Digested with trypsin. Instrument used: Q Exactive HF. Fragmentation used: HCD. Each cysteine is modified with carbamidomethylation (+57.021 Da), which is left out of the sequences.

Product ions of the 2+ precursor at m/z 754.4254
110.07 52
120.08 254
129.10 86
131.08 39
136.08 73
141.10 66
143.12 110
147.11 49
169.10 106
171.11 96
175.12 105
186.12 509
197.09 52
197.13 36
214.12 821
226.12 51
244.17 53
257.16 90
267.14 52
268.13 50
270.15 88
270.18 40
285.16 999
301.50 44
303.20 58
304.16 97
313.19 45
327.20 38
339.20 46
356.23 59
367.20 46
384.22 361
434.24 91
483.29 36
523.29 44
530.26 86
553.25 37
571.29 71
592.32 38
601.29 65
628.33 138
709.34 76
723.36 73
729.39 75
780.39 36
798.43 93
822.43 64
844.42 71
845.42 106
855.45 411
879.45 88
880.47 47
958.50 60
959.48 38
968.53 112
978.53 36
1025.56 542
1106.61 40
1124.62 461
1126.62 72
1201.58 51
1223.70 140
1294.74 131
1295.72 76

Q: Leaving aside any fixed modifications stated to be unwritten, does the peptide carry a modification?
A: No, nothing to report.

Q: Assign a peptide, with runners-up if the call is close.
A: NVAVVGLGGLGHMGVK (0.99)

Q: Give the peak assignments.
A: 110.07 H immonium; 129.10 y1-H2O; 143.12 int. VA-CO; 147.11 y1; 171.11 int. VA; 186.12 a2; 197.09 b2-NH3; 214.12 b2; 257.16 a3; 267.14 b3-H2O; 268.13 b3-NH3; 285.16 b3; 303.20 y3; 327.20 int. AVVG; 356.23 a4; 367.20 b4-NH3; 384.22 b4; 434.24 y4; 483.29 b5; 523.29 b6-NH3; 628.33 y6; 798.43 y8; 855.45 y9; 968.53 y10; 1025.56 y11; 1124.62 y12; 1223.70 y13; 1294.74 y14

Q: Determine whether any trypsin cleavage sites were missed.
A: No missed sites.

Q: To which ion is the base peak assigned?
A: m/z 285.16 is due to b3, that is, the first 3 residues (NVA), charge 1+.

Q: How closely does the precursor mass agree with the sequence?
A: Using the theoretical m/z of 754.4243, one obtains an error of +1.4 ppm.